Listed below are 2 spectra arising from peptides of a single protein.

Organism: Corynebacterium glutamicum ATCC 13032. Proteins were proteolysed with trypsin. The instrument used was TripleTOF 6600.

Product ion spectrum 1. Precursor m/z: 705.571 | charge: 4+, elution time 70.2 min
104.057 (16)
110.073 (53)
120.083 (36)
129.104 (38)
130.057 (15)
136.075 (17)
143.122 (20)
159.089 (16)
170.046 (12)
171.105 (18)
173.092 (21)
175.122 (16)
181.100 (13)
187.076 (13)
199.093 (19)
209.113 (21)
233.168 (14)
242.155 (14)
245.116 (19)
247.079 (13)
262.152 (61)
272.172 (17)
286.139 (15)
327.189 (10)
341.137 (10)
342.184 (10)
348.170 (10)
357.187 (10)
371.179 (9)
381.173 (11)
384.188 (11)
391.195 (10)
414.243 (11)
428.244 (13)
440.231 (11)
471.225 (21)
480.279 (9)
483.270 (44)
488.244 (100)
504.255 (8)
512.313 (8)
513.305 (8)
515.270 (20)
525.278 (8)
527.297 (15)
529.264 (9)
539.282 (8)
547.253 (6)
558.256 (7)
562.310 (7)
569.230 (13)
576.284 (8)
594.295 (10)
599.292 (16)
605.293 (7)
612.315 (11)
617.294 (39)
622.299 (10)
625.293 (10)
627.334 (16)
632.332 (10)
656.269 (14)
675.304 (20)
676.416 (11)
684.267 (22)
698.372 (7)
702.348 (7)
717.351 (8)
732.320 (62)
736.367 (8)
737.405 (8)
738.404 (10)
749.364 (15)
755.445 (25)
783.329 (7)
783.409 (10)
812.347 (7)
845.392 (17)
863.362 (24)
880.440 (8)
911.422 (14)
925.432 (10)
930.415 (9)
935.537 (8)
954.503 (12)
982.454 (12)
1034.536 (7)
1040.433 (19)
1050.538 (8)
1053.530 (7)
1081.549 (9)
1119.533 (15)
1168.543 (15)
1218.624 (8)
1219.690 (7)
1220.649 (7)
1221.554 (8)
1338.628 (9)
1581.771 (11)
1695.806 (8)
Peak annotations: H immonium at 110.07, F immonium at 120.08, W immonium at 159.09, y1 at 175.12, y2 at 262.15, internal LGD at 286.14, y3 at 391.20, y4-NH3 at 471.23, y4 at 488.24, y5 at 617.29, b11-H2O 2+ at 625.29, b7 at 717.35, y6 at 732.32, b8 at 845.39, y7 at 863.36, b9 at 982.45, b10 at 1081.55, b12 at 1338.63, b14-NH3 at 1581.77
Ranked matches:
* GIKDTSDQHVWAFLGDGEMDEPESR, probability 0.99

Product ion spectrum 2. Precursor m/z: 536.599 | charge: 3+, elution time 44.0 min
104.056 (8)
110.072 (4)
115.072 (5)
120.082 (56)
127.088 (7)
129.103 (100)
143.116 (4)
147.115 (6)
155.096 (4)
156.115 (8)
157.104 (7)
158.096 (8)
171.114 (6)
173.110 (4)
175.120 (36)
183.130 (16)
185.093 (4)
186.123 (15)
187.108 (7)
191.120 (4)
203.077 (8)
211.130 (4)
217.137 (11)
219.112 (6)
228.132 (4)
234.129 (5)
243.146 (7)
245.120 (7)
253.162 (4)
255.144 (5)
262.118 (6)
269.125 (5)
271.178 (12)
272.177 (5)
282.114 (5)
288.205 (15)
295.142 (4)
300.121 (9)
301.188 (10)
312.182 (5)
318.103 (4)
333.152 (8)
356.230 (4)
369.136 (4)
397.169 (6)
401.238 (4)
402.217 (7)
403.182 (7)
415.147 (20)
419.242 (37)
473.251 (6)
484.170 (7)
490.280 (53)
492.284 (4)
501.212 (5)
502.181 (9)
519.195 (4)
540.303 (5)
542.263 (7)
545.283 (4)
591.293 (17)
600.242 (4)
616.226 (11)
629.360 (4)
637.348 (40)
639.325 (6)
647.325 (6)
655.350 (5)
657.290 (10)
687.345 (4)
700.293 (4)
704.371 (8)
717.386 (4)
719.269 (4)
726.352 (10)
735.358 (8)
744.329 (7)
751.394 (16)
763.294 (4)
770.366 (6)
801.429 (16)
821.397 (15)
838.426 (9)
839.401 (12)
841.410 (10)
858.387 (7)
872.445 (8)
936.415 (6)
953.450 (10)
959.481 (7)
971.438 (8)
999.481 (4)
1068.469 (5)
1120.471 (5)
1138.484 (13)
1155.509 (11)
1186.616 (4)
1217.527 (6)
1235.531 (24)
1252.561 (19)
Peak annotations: M immonium at 104.06, F immonium at 120.08, a2 at 143.12, b2 at 171.11, y1 at 175.12, internal PS at 185.09, internal GK at 186.12, internal FA-CO at 191.12, internal FA at 219.11, b3 at 228.13, internal GGK at 243.15, internal NF at 262.12, y2-NH3 at 271.18, y2 at 288.21, b4 at 356.23, y3-NH3 at 402.22, internal PSDD at 415.15, y3 at 419.24, y4-NH3 at 473.25, y4 at 490.28, internal PSDDS at 502.18, b6 at 540.30, y5 at 637.35, b7 at 655.35, y6 at 751.39, b8 at 770.37, y7-NH3 at 821.40, y7 at 838.43, b9-H2O at 839.40, y8-NH3 at 936.42, y8 at 953.45, b10 at 971.44, y9 at 1068.47, y10-NH3 at 1138.48, y10 at 1155.51, y11-NH3 at 1235.53, y11 at 1252.56
Ranked matches:
* LGGKPSDDSNFAMIR, probability 0.99

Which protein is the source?
Pyruvate dehydrogenase E1 component (aceE, Q8NNF6).

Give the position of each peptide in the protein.
LGGKPSDDSNFAMIR (7-21), GIKDTSDQHVWAFLGDGEMDEPESR (239-263).

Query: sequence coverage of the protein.
That is 40 of 922 residues, so 4%.